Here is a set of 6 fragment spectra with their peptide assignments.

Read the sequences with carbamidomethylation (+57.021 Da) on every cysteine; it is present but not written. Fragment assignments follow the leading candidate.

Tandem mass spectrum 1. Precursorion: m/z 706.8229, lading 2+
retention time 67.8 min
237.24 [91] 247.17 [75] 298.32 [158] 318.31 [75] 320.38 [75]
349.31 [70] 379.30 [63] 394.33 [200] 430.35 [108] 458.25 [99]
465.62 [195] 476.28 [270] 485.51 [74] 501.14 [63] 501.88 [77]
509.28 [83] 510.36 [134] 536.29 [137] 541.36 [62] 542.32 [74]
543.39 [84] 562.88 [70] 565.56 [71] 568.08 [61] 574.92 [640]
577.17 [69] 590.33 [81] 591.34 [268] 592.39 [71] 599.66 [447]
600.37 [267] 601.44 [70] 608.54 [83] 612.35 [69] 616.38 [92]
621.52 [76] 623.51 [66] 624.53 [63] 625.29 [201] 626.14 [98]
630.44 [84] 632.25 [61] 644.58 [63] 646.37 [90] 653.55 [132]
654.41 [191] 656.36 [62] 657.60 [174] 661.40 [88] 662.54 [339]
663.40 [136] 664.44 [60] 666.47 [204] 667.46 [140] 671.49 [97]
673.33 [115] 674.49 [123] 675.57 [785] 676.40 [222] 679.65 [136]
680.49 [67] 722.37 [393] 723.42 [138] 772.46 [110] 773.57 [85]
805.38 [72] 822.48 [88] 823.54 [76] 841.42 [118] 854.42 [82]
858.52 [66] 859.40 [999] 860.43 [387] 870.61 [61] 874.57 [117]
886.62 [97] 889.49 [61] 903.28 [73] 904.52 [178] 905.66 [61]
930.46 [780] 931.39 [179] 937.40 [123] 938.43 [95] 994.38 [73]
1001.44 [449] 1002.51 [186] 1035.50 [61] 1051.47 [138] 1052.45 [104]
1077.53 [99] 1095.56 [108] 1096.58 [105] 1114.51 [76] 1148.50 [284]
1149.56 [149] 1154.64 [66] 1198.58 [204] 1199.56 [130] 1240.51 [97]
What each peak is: y2 at 318.31 | y4 at 476.28 | y5 at 591.34 | y6 at 722.37 | y7 at 859.40 | y7 2+ at 430.35 | y8 at 930.46 | y9 at 1001.44 | y10 at 1148.50 | y10 2+ at 574.92 | y11 2+ at 625.29 | b7 at 822.48 | b8 at 937.40 | b9 at 994.38 | b10 at 1095.56 | y4-H2O at 458.25 | y7-H2O at 841.42 | b2-H2O at 247.17 | b5-H2O at 536.29 | b6-H2O at 673.33 | b7-NH3 at 805.38 | b10-H2O at 1077.53 | b11-H2O at 1240.51 | a2 at 237.24 | y5 M+1 at 592.39 | y6 M+1 at 723.42 | y7 M+1 at 860.43 | y8 M+1 at 931.39 | b8 M+1 at 938.43 | y9 M+1 at 1002.51 | y10 M+1 at 1149.56
Best hit: YTFAAHMDGTYK[Label:13C(6)15N(2)]
Confidence: confident, 99%
Elemental formula: C58[13C]6H89N13[15N]2O19S | Precursor mass error: -0.7 ppm | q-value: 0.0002

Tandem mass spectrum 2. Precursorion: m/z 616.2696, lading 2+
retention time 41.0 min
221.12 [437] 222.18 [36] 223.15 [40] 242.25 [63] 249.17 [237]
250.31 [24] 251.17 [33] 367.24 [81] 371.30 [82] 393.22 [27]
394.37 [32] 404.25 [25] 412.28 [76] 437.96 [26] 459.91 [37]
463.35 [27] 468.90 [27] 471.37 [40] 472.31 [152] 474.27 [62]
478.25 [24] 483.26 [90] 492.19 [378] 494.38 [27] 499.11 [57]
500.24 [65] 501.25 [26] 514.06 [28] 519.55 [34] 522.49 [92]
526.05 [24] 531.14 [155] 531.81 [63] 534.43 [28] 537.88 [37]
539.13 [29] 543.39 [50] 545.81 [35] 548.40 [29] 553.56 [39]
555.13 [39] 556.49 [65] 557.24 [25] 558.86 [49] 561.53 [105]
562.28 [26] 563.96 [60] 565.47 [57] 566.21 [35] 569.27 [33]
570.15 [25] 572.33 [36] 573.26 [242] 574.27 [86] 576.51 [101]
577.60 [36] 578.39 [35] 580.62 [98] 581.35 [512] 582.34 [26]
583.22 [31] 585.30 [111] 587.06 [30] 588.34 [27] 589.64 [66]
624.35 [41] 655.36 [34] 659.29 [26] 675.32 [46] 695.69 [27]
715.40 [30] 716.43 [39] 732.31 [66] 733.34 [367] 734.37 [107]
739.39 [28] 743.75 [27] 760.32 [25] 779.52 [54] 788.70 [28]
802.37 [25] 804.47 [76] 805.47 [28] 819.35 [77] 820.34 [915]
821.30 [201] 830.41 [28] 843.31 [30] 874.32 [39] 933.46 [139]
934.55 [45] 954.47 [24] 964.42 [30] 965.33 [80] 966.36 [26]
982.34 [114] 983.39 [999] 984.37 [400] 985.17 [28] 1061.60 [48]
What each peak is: y2 at 242.25 | y3 at 371.30 | y4 at 472.31 | y5 at 573.26 | y6 at 733.34 | y6 2+ at 367.24 | y7 at 820.34 | y8 at 983.39 | y8 2+ at 492.19 | b2 at 249.17 | b3 at 412.28 | b5 at 659.29 | b6 at 760.32 | y6-H2O at 715.40 | y7-H2O at 802.37 | y8-H2O at 965.33 | y8-H2O 2+ at 483.26 | b7-H2O at 843.31 | a2 at 221.12 | y5 M+1 at 574.27 | y6 M+1 at 734.37 | y7 M+1 at 821.30 | y8 M+1 at 984.37
Best hit: TFYSCTTEGR[Label:13C(6)15N(4)]
Confidence: confident, 99%
Elemental formula: C45[13C]6H76N10[15N]4O19S | Precursor mass error: +2.6 ppm | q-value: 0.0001

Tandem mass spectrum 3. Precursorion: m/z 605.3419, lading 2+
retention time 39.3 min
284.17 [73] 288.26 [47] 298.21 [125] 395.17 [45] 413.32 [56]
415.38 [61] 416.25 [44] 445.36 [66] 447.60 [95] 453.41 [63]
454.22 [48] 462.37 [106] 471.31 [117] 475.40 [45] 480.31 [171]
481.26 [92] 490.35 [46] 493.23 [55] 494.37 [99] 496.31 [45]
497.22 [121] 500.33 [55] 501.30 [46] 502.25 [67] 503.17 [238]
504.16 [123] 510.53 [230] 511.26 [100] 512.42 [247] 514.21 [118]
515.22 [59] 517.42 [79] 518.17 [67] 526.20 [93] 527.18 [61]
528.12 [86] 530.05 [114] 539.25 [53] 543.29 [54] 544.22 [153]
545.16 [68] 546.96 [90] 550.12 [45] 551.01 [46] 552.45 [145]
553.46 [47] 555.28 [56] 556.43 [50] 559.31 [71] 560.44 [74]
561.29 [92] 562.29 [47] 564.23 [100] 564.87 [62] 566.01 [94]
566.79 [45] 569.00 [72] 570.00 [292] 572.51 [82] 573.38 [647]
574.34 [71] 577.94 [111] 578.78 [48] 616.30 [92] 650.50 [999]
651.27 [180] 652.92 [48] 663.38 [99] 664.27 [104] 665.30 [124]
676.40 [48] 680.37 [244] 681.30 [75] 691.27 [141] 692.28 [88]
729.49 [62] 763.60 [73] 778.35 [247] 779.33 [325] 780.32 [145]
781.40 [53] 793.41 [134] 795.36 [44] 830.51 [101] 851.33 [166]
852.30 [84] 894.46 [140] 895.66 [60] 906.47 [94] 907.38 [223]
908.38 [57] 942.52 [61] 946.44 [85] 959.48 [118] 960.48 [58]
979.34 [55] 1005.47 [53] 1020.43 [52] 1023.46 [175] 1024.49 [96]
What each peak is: y4 at 544.22 | y5 at 680.37 | y6 at 793.41 | y7 at 894.46 | y8 at 1023.46 | y8 2+ at 512.42 | b7 at 795.36 | b8 at 942.52 | y4-H2O at 526.20 | y8-H2O at 1005.47 | b7-NH3 at 778.35 | a5 at 502.25 | y4 M+1 at 545.16 | y5 M+1 at 681.30 | y7 M+1 at 895.66 | y8 M+1 at 1024.49
Best hit: SVETLK[Label:13C(6)15N(2)]EM[Oxidation]IK[Label:13C(6)15N(2)]
Confidence: confident, 99%
Elemental formula: C39[13C]12H92N8[15N]4O18S | Precursor mass error: +2.9 ppm | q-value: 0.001

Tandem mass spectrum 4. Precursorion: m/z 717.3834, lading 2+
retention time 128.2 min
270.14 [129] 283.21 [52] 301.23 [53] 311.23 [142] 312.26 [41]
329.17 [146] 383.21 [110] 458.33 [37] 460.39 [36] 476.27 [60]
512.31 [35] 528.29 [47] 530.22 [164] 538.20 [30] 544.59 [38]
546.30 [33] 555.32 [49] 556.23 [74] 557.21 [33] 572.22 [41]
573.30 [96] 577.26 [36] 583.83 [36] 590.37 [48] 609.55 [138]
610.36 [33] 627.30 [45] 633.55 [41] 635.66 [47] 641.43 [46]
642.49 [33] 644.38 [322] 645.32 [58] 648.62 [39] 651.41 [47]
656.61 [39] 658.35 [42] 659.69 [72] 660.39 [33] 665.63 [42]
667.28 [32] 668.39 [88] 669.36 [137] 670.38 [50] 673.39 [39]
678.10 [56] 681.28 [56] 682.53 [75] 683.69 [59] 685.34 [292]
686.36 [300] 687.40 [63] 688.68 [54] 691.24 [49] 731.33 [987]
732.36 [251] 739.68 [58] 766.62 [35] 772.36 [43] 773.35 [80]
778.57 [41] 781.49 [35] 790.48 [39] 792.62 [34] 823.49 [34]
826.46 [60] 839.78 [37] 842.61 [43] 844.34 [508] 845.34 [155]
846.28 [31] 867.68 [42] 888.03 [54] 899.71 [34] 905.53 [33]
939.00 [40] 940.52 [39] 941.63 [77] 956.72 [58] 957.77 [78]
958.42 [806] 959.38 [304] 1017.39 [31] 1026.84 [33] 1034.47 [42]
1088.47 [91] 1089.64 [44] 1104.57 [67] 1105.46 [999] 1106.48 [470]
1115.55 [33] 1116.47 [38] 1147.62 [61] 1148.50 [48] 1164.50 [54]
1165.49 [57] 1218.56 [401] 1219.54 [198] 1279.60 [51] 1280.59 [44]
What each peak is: y2 at 270.14 | y3 at 383.21 | y4 at 530.22 | y5 at 644.38 | y6 at 731.33 | y7 at 844.34 | y8 at 958.42 | y9 at 1105.46 | y10 at 1218.56 | b3 at 329.17 | b4 at 476.27 | b5 at 590.37 | b7 at 790.48 | b10 at 1164.50 | b11 at 1279.60 | y5-NH3 at 627.30 | y7-H2O at 826.46 | y8-H2O at 940.52 | y9-NH3 at 1088.47 | b3-H2O at 311.23 | b5-H2O at 572.22 | b5-NH3 at 573.30 | b6-H2O at 685.34 | b7-H2O at 772.36 | b7-NH3 at 773.35 | b9-NH3 at 1034.47 | y5 M+1 at 645.32 | y6 M+1 at 732.36 | y7 M+1 at 845.34 | y8 M+1 at 959.38 | y9-NH3 M+1 at 1089.64 | y9 M+1 at 1106.48 | y10 M+1 at 1219.54 | b11 M+1 at 1280.59
Best hit: NTLFNLSNFLDK[Label:13C(6)15N(2)]
Confidence: confident, 99%
Elemental formula: C59[13C]6H100N14[15N]2O20 | Precursor mass error: +5.6 ppm | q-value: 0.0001

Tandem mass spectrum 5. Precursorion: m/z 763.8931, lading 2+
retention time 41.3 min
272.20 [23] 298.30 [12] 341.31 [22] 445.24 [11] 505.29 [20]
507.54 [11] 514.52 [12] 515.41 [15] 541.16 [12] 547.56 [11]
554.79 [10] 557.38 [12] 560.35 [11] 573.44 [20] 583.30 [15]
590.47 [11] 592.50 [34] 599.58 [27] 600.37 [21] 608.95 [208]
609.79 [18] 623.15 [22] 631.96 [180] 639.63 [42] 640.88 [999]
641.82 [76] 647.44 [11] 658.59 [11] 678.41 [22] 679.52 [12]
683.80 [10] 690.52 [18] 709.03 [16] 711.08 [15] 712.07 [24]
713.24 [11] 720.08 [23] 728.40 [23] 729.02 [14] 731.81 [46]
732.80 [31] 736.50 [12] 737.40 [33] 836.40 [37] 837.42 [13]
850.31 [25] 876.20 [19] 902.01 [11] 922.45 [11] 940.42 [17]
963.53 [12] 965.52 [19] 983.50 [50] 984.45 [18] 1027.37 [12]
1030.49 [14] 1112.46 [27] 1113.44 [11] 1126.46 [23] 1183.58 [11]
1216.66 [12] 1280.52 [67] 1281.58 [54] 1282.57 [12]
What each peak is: y3 at 341.31 | y6 at 678.41 | y8 at 836.40 | y9 at 983.50 | y10 at 1112.46 | y11 2+ at 592.50 | y12 at 1280.52 | y12 2+ at 640.88 | y12-H2O 2+ at 631.96 | y6 M+1 at 679.52 | y8 M+1 at 837.42 | y9 M+1 at 984.45 | y10 M+1 at 1113.44 | y12 M+1 at 1281.58
Best hit: FVPAEM[Oxidation]GTHTVSVK[Label:13C(6)15N(2)]
Confidence: confident, 99%
Elemental formula: C61[13C]6H107N15[15N]2O21S | Precursor mass error: +1.7 ppm | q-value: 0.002

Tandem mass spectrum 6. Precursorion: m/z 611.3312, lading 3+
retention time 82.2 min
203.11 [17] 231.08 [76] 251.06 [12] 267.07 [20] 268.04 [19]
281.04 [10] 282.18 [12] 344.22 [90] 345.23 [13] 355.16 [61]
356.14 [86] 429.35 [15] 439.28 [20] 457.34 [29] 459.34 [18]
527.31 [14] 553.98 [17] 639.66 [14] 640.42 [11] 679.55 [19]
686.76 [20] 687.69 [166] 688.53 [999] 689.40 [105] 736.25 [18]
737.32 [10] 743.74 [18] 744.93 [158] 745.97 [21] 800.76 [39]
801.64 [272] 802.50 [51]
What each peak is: y6 2+ at 356.14 | y12 2+ at 688.53 | y13 2+ at 744.93 | y14 2+ at 801.64 | b2 at 231.08 | b3 at 344.22 | b4 at 457.34
Best hit: TELLPGDR[Label:13C(6)15N(4)]DNLAIQTR[Label:13C(6)15N(4)]
Confidence: probable, 90%
Elemental formula: C64[13C]12H130N16[15N]8O27 | Precursor mass error: +0.8 ppm | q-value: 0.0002

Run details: The sample comes from Homo sapiens. The study identifies interaction partners of the retromer-associated sorting nexin SNX3 in human cells to understand how SNX3-retromer sorts the Wnt chaperone Wntless. GFP, GFP-SNX3 and GFP-SNX12 expressing RPE-1 cells were SILAC-labelled, immunoisolated with GFP traps, pooled and analysed together in one multiplexed LC-MS/MS dataset. Digestion was done with trypsin. Acquisition details: instrument LTQ Orbitrap Velos, fragmentation CID. MS2 resolution: low (0.5 m/z tolerance).